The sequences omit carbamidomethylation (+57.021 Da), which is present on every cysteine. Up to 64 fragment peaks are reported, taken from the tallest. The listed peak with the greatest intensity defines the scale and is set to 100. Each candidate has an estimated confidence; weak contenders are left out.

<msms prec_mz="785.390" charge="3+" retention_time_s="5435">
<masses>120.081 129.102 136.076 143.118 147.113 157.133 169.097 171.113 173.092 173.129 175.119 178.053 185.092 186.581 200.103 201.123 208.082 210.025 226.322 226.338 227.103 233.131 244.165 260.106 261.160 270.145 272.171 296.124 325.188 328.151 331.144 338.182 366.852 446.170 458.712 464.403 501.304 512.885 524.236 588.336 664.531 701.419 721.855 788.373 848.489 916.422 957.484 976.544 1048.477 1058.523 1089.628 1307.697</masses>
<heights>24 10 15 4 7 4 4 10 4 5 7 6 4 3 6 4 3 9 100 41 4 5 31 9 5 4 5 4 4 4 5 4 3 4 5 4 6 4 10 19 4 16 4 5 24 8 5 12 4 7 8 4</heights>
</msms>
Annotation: y2 (244.165), F immonium (120.081), y8 (848.489), y6 (588.336), y7 (701.419), y9 (976.544), y1-H2O (129.102), b2 (171.113), b9 (916.422), y10 (1089.628), y1 (147.113), y5 (501.304), int(AMQ) (331.144), int(AMQD) (446.170), y12 (1307.697), a2 (143.118)
Candidates:
#1 VAMQDATAQMAM[Oxidation]LQFISSGLPK, 0.98
Calculated monoisotopic mass: 2353.1480 Da
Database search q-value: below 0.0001
Protein: Aconitate hydratase, mitochondrial (Aco2, Q9ER34)
Organism: Rattus norvegicus
Precursor neutral mass: 2353.148 Da
Residues whose order the peaks leave open: V1-A2, M3-Q9, A11-M12, S18-L20

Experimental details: In terms of species, the sample is from Rattus norvegicus. The study asks how androgen deprivation by orchiectomy changes the visual cortex proteome of male Brown Norway rats. It also tests whether brain-targeted estradiol delivery from DHED prodrug eye drops reverses these changes. The discovery comparison is intact (naive) versus orchiectomized rats, n=5 each; a second set compares orchiectomized rats given DHED or vehicle eye drops for 21 days. The sample: strain: Brown Norway; material: visual cortex. The digestion used trypsin. These spectra were measured on Orbitrap Exploris 480.